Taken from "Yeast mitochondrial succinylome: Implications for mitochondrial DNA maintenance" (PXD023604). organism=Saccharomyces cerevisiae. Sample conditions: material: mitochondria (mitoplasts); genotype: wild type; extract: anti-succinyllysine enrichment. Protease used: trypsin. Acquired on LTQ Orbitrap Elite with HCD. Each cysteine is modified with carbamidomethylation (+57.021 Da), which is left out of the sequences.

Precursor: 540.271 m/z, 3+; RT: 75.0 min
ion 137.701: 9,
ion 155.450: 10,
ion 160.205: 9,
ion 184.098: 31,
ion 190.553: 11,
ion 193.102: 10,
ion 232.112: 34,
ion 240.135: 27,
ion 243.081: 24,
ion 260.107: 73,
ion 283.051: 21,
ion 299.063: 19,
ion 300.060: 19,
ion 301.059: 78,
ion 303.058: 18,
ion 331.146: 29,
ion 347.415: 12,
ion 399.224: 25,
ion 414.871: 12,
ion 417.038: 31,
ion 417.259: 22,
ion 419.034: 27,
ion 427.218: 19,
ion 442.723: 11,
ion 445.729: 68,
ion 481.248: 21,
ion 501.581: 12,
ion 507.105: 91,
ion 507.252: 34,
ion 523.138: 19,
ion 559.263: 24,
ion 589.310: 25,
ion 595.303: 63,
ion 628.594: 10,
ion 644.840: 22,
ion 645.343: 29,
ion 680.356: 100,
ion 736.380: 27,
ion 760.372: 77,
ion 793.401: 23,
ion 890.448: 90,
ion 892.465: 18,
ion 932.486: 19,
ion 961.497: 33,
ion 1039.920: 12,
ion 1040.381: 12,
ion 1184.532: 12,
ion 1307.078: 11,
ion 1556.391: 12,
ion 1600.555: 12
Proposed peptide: VCAVK(+100.02)APGFGDNRK
Estimated confidence: 99%
Modifications: succinylation on K5 | Calculated monoisotopic mass: 1617.7933 Da | Backbone bonds with an ion: 10 of 13 | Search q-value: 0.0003
Peak assignments: y12²⁺ = 680.356 | y8 = 890.448 | y13²⁺ = 760.372 | b2 = 260.107 | y8²⁺ = 445.729 | y10²⁺ = 595.303 | a2 = 232.112 | y13³⁺ = 507.252 | y9 = 961.497 | b3 = 331.146 | y11²⁺ isotope = 645.343 | y6 = 736.380 | int(AVK(+100.02)) = 399.224 | y5 = 589.310 | y7 = 793.401 | y3 = 417.259 | y11²⁺ = 644.840 | y9²⁺ = 481.248 | b11-H2O = 1184.532